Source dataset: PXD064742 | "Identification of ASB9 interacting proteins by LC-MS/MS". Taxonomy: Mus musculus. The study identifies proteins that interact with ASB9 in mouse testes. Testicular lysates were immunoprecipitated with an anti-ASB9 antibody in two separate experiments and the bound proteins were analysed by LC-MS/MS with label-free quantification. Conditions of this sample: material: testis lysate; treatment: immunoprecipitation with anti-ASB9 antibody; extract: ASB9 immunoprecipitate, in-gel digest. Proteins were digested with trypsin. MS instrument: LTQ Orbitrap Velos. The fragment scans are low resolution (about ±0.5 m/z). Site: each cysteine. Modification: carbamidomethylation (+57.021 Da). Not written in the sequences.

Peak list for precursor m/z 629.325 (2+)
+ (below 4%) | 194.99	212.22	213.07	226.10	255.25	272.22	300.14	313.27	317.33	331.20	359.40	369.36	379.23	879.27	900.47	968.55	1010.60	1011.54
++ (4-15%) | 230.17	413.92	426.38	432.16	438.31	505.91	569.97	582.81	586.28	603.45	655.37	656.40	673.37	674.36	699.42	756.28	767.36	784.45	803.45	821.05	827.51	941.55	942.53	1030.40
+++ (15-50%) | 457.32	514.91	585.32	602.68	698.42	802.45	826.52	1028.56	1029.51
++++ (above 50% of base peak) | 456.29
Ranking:
  TQSDKLEPSPR 0.99
PTMs: none
Chemical formula: C52H88N16O20
Intensity explained: 83%
Cleavages seen: 7 of 10
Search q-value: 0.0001
Protein: Spermidine/spermine N(1)-acetyltransferase-like protein 1 (Satl1, Q9D5N8)
Protein's organism: Mus musculus
Neutral mass: 1256.635 Da
Peak annotations: 230.17 [b2], 255.25 [y2-NH3], 272.22 [y2], 300.14 [b3-NH3], 317.33 [b3], 413.92 [y7(2+)], 432.16 [b4], 438.31 [y4-H2O], 456.29 [y4], 457.32 [y4 13C], 505.91 [y9-H2O(2+)], 514.91 [y9(2+)], 569.97 [y10-H2O(2+)], 585.32 [y5], 586.28 [y5 13C], 655.37 [b6-H2O], 673.37 [b6], 674.36 [b6 13C], 698.42 [y6], 699.42 [y6 13C], 784.45 [b7-H2O], 802.45 [b7], 803.45 [b7 13C], 826.52 [y7], 827.51 [y7 13C], 941.55 [y8], 942.53 [y8 13C], 968.55 [b9-H2O], 1010.60 [y9-H2O], 1028.56 [y9], 1029.51 [y9 13C]